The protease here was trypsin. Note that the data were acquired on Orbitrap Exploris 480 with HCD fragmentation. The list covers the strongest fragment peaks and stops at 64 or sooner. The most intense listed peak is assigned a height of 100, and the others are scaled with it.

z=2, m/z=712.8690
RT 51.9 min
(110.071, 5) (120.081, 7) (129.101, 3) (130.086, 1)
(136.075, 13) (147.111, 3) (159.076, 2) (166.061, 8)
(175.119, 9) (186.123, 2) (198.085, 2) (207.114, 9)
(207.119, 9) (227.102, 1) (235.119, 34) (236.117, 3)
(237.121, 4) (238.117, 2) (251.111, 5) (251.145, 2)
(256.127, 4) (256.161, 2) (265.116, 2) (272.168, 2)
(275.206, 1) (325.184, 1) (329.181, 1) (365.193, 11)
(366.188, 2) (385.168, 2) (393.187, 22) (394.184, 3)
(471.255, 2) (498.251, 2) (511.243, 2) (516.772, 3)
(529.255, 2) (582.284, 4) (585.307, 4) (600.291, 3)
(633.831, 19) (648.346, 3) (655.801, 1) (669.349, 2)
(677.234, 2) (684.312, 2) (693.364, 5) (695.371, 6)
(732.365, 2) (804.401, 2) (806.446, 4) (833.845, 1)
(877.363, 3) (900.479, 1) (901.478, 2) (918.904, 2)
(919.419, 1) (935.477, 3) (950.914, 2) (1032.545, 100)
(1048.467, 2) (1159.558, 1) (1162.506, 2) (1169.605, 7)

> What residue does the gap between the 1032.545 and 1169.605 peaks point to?
A difference of 137.060 is observed; it matches histidine (H), residue mass 137.059.

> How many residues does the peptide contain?
Residue count: 13.

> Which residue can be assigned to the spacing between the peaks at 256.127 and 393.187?
Measured gap 137.060 versus residue mass 137.059: a match to histidine (H).

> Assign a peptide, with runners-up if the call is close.
SAPHPEIGQAYVR
Assignment confidence: 0.99

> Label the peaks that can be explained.
y1	175.119
y6	693.364
y7	806.446
y9	1032.545
y9++	516.772
y10	1169.605
y10++	585.307
y11++	633.831
y12++	669.349
b2	159.076
b3	256.127
b4	393.187
b7	732.365
b3-H2O	238.117
a4	365.193
internal PE	227.102
internal PH	235.119
immonium H	110.071
immonium Y	136.075

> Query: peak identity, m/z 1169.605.
Ion: y10. m/z: 1169.605. Corresponds to the last 10 residues (HPEIGQAYVR), charge 1+.

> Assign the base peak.
Assignment for m/z 1032.545: y9, i.e. the last 9 residues (PEIGQAYVR), charge 1+.

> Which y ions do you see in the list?
y1, y6, y7, y9, y10, y11 and y12.